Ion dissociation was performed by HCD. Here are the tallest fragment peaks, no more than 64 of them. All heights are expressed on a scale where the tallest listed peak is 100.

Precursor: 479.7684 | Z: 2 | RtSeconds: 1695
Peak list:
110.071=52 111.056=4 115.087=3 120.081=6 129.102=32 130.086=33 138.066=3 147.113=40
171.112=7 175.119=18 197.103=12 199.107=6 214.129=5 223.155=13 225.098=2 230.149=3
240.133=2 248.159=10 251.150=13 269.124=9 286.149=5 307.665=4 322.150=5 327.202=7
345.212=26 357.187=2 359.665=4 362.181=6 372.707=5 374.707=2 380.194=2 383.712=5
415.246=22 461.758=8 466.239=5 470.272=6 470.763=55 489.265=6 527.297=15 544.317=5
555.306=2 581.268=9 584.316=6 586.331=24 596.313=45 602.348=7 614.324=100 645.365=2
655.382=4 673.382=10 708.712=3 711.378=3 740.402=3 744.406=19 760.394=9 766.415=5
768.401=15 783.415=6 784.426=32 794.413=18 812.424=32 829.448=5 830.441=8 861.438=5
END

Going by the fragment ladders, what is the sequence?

From precursor m/z 479.7684 and charge 2+, the neutral mass comes to 957.522 Da.

Take water plus a proton (19.018) as the start and read the y series from the C-terminus:
y1 147.113: +128.095 = K
y2 248.159: +101.046 = T
y3 345.212: +97.053 = P
y5 489.265: +144.053 = perhaps G + S (order unknown)
y6 602.348: +113.083 = L/I
y7 673.382: +71.034 = A
From the last y ion to the intact peptide (MH+): 285.15 = perhaps E + R, or V + W (order unknown)

For the b series, read from the N-terminus and start from a proton (1.007):
b2 286.149: +285.142 = perhaps E + R, or V + W (order unknown)
b3 357.187: +71.038 = A
b4 470.272: +113.085 = L/I
b5 527.297: +57.025 = G
b6 614.324: +87.027 = S
b7 711.378: +97.054 = P
b8 812.424: +101.046 = T
From the final b ion to the whole peptide (MH+ minus water): 128.09 = K

Combined: [285.142 Da]ALGSPTK. These steps give only the mass of each gap. L is written for L/I.

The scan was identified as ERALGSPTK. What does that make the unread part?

- ER: calculated 285.144, observed 285.142
Calculated mass 957.524 Da; observed 957.522 Da.

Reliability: 99%
Matched peaks: b6 = 614.324; prec-H2O 2+ = 470.763; b6-H2O = 596.313; y1 = 147.113; y1-NH3 = 130.086; b8 = 812.424; y1-H2O = 129.102; a8 = 784.426; y3 = 345.212; a6 = 586.331; y8 2+ = 415.246; b8-H2O = 794.413; b5 = 527.297; y7 = 673.382; y2 = 248.159; b2-NH3 = 269.124; y3-H2O = 327.202; internal-LG = 171.112; y6 = 602.348; internal-PT = 199.107; y5 = 489.265; b4 = 470.272; b2 = 286.149; y7-H2O = 655.382; b6 2+ = 307.665; b7 = 711.378; y2-H2O = 230.149; b3 = 357.187